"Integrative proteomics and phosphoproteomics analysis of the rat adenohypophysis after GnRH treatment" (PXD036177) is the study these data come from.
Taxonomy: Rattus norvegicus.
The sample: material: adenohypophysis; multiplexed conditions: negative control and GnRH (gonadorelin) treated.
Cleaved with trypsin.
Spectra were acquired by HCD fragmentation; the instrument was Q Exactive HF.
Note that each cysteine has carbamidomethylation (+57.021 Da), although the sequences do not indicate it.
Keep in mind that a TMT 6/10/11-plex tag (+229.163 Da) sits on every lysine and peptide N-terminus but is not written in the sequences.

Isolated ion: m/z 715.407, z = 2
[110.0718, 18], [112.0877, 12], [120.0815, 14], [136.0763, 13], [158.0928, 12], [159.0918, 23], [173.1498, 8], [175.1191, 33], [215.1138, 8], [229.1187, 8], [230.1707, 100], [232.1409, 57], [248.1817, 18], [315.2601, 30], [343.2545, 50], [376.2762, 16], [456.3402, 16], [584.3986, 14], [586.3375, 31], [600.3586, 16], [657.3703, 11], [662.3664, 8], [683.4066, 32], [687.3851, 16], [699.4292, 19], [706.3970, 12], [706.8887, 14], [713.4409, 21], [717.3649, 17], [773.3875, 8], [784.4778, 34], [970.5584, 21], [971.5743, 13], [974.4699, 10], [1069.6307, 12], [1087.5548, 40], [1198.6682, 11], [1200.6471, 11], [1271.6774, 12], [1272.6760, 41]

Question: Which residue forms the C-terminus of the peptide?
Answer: R (arginine).

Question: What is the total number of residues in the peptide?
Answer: Peptide length = 10 residues.

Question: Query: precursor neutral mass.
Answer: The calculation (m/z − 1.00728) × 2 returns 1428.799 Da.

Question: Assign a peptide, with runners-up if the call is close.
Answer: ILQEAWVEGR (near certain, 99%)

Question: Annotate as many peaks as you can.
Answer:
- imm. R-NH3, 112.0877
- y1-NH3, 158.0928
- imm. W, 159.0918
- y1, 175.1191
- y2-NH3, 215.1138
- internal VE, 229.1187
- tag ion, 230.1707
- y2, 232.1409
- a1, 315.2601
- b1, 343.2545
- b2, 456.3402
- b3, 584.3986
- precursor-H2O 2+, 706.3970
- precursor-NH3 2+, 706.8887
- b4, 713.4409
- y6, 717.3649
- b5, 784.4778
- b6, 970.5584
- y8, 974.4699
- b7, 1069.6307
- y9, 1087.5548
- b8, 1198.6682

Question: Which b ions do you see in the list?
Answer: b1, b2, b3, b4, b5, b6, b7 and b8.